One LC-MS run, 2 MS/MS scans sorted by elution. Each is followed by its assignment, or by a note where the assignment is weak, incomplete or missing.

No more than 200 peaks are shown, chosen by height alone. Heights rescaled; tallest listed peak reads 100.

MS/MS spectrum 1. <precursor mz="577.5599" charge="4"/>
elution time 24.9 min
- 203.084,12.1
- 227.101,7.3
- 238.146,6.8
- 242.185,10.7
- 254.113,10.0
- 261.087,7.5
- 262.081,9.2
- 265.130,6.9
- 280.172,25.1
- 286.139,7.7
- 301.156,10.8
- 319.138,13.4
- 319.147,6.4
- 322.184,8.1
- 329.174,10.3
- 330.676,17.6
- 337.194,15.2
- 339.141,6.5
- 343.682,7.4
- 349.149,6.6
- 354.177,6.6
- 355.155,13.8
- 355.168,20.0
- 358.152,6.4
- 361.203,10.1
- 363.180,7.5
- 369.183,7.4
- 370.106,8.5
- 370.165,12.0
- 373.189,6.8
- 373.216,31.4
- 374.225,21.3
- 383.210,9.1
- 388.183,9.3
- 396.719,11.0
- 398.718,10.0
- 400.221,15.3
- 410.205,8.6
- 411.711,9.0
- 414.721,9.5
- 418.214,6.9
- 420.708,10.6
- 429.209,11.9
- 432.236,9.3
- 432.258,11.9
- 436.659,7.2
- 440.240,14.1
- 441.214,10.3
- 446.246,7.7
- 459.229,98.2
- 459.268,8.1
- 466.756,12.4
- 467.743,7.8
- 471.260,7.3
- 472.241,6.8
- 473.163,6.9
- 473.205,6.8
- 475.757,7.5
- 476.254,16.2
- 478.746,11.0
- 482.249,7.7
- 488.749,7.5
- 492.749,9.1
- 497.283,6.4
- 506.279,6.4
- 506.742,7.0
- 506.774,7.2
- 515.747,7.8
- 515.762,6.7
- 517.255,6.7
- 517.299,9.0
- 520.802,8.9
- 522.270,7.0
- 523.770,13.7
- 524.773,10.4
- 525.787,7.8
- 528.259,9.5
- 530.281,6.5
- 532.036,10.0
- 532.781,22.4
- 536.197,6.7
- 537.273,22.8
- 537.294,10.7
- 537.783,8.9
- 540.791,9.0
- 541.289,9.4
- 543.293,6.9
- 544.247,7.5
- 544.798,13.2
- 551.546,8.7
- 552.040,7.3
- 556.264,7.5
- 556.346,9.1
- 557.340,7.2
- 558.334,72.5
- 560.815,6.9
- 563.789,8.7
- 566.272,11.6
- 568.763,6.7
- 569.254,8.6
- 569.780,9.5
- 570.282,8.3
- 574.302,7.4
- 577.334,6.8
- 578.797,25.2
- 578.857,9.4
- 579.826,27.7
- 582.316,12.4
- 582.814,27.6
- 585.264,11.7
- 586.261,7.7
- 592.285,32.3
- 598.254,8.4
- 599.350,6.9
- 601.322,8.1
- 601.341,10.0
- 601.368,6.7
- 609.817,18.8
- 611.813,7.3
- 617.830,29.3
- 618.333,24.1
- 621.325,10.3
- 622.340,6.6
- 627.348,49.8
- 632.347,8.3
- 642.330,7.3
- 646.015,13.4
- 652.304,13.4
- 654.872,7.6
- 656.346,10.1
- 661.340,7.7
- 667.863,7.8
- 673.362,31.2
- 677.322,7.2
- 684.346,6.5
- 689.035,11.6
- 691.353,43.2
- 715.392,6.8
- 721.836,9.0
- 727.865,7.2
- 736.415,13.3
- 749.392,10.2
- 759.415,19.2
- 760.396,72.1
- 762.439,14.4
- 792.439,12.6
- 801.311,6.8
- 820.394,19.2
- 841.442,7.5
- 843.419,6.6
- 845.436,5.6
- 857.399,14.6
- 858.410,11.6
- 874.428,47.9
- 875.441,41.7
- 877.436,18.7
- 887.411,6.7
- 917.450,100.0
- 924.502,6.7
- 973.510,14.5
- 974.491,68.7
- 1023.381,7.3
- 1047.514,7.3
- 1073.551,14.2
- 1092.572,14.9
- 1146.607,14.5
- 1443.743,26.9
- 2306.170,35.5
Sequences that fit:
1) NKEAALHVSNVAVVDSN[Deamidated]GKPTR	0.98
Fragment ions: b3-H2O 354.177; b3-NH3 355.155; y3 373.216; SN[Deamidated]GK internal 388.183; KEAA internal 400.221; y8-H2O^2 429.209; b8^2 432.236; b9-H2O^2 466.756; b9^2 475.757; y9-H2O^2 478.746; y14^3 482.249; b10-H2O^2 523.770; b10^2 532.781; y10^2 537.273; y5 558.334; y11-H2O^2 563.789; b11^2 582.316; a6 599.350; b12^2 617.830; b12^2 iso1 618.333; y12^2 622.340; b6 627.348; y19^3 646.015; y6-NH3 656.346; y6 673.362; y20^3 689.035; y7 760.396; y8-H2O 857.399; y18-NH3^2 924.502; y9 974.491; b10-NH3 1047.514; y10 1073.551; b11-NH3 1146.607

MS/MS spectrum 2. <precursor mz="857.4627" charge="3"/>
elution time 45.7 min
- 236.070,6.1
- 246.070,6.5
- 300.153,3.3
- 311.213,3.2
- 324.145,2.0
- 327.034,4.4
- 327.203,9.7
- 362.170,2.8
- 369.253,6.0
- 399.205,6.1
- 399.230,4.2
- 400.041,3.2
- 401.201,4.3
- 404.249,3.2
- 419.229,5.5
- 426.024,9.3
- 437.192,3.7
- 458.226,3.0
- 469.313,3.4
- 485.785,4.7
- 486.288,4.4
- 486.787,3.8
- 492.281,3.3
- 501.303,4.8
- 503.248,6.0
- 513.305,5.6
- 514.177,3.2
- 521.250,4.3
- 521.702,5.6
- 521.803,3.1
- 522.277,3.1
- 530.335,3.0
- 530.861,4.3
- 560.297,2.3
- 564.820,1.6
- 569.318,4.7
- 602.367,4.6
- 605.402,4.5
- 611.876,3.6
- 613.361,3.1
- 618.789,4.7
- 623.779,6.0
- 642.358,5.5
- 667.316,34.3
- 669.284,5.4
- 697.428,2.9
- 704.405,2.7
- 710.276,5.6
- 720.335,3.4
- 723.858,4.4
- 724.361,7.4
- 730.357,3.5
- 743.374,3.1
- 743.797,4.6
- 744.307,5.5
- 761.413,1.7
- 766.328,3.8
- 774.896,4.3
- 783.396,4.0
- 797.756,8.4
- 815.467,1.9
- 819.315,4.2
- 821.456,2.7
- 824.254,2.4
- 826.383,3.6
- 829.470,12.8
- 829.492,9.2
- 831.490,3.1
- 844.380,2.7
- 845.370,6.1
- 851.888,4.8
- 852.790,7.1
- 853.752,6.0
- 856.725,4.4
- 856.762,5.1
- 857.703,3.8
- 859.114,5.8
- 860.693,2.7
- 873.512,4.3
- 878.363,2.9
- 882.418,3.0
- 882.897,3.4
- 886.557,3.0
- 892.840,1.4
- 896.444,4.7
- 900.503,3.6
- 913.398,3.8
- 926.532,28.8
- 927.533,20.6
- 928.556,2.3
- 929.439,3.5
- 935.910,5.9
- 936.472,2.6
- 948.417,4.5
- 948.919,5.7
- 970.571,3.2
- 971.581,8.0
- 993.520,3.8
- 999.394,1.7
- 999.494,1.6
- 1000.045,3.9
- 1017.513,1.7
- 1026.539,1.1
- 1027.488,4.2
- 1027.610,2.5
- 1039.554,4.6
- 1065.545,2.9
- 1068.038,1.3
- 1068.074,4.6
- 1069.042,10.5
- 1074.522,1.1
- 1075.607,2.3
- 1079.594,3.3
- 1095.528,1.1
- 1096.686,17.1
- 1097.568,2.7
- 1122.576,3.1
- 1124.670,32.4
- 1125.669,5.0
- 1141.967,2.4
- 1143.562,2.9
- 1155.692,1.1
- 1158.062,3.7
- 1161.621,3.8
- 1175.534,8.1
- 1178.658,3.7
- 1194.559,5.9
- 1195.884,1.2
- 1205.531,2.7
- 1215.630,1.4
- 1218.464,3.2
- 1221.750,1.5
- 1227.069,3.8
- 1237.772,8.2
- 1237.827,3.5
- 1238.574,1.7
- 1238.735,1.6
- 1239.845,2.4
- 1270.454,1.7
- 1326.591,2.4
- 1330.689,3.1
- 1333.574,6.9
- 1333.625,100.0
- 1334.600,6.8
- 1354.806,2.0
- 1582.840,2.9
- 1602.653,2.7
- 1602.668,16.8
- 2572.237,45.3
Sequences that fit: unassigned

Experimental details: The sample material stems from Caulobacter vibrioides NA1000. Sample conditions: strain: NA1000; material: whole cells. Proteins were digested with trypsin. Note that the instrument was timsTOF Pro.